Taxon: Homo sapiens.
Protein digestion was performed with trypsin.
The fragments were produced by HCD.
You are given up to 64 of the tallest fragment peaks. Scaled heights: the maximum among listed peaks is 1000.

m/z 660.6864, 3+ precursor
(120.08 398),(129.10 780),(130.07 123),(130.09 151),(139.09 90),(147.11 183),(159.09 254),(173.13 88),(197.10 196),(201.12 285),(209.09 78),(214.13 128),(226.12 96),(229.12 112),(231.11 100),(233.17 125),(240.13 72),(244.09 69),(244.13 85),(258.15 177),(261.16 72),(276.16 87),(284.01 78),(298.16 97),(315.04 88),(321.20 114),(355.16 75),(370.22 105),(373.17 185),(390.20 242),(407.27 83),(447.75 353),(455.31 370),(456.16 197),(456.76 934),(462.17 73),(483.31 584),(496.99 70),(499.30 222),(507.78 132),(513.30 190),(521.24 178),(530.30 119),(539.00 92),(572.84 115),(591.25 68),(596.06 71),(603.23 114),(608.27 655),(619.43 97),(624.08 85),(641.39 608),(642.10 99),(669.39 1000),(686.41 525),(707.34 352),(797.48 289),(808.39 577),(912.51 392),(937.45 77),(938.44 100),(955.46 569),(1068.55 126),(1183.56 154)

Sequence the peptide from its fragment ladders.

The 3+ precursor ion, m/z 660.6864, has neutral mass 1979.037 Da.

The y series goes from the C-terminus, and its starting value is water plus a proton (19.018):
y1 147.11: +128.09 = K
y2 276.16: +129.05 = E
y3 390.20: +114.04 = N
y4 521.24: +131.04 = M
y5 608.27: +87.03 = S
y6 707.34: +99.07 = V
y7 808.39: +101.05 = T
y8 955.46: +147.07 = F
y9 1068.55: +113.09 = L/I
y10 1183.56: +115.01 = D
Remainder from the last y ion to MH+: 796.48 = a stretch that the mass alone does not identify

b ladder as read from the N-terminus, with a proton (1.007) as the base:
b2 214.13: +213.12 = a gap that may be G + R, or N + V (this step gives no order)
b 370.22: +156.09 = a gap that may be R, or G + V (this step gives no order)
b 483.31: +113.09 = L/I
b 669.39: +186.08 = W
b 797.48: +128.09 = K
b 912.51: +115.03 = D

Putting the steps together: [gap 213.12][gap 156.09]LWKDLFTVSMNEK. This is not a full sequence. L = Leu or Ile.

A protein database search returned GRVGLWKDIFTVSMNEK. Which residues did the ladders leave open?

Gap 213.12 -> GR (213.123)
Gap 156.09 -> VG (156.090)
Whole peptide: calculated 1979.030 Da, measured 1979.037.

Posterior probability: 0.99
Fragment matches: 147.11 -> y1; 276.16 -> y2; 390.20 -> y3; 521.24 -> y4; 608.27 -> y5; 707.34 -> y6; 808.39 -> y7; 955.46 -> y8; 1068.55 -> y9; 1183.56 -> y10; 214.13 -> b2; 370.22 -> b4; 483.31 -> b5; 669.39 -> b6; 797.48 -> b7; 912.51 -> b8; 456.76 -> b8^2; 513.30 -> b9^2; 129.10 -> y1-H2O; 130.09 -> y1-NH3; 258.15 -> y2-H2O; 373.17 -> y3-NH3; 591.25 -> y5-NH3; 937.45 -> y8-H2O; 938.44 -> y8-NH3; 197.10 -> b2-NH3; 447.75 -> b8-H2O^2; 455.31 -> a5; 641.39 -> a6; 173.13 -> internal-TV-CO; 201.12 -> internal-TV; 229.12 -> internal-DI; 233.17 -> internal-IF-CO; 244.09 -> internal-NE; 244.13 -> internal-KD; 261.16 -> internal-IF; 462.17 -> internal-SMNE; 120.08 -> imm. F; 159.09 -> imm. W